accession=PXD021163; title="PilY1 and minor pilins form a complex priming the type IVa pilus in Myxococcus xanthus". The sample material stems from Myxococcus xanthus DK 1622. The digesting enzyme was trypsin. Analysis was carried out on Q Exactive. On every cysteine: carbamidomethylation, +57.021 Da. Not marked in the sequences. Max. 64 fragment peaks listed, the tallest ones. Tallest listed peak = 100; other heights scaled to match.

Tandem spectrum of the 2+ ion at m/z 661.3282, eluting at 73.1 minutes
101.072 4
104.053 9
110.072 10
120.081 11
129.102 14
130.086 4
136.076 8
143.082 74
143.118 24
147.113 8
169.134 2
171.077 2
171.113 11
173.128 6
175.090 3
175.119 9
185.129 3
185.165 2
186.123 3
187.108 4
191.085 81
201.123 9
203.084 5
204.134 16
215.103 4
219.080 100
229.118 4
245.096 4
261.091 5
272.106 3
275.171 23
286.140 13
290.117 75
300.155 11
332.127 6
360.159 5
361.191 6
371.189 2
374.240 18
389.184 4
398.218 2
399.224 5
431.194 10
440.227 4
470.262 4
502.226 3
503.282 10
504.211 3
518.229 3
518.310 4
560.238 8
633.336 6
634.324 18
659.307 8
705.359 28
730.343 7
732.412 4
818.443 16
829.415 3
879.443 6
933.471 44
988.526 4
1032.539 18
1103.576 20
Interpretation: SMAVDLAMEVAGK
Assignment confidence: secure, 99%
Could also be: none close
Formula: C55H96N14O19S2; Calculated mass: 1320.6418 Da; Error: +0.1 ppm; Protein: ATP synthase subunit b (atpF, Q1DF98); Position in protein: 135-147; Organism: Myxococcus xanthus; Precursor neutral mass: 1320.642 Da
Peak assignments: b2 (219.080) | a2 (191.085) | b3 (290.117) | y9 (933.471) | y7 (705.359) | internal-AV-CO (143.118) | y3 (275.171) | y11 (1103.576) | y10 (1032.539) | y6 (634.324) | y4 (374.240) | y2 (204.134) | y8 (818.443) | y1-H2O (129.102) | internal-AVD (286.140) | internal-AV (171.113) | internal-DLA (300.155) | y5 (503.282) | internal-DLAM (431.194) | internal-DL-CO (201.123) | immonium M (104.053) | y1 (147.113) | a4 (361.191) | internal-AME (332.127) | internal-MA (203.084) | internal-ME (261.091) | internal-MEV (360.159) | internal-AVDL (399.224) | b4 (389.184) | y1-NH3 (130.086) | internal-DL (229.118) | y2-NH3 (187.108) | internal-VD (215.103) | b5 (504.211) | y2-H2O (186.123) | internal-LA (185.129) | b3-H2O (272.106) | internal-MA-CO (175.090)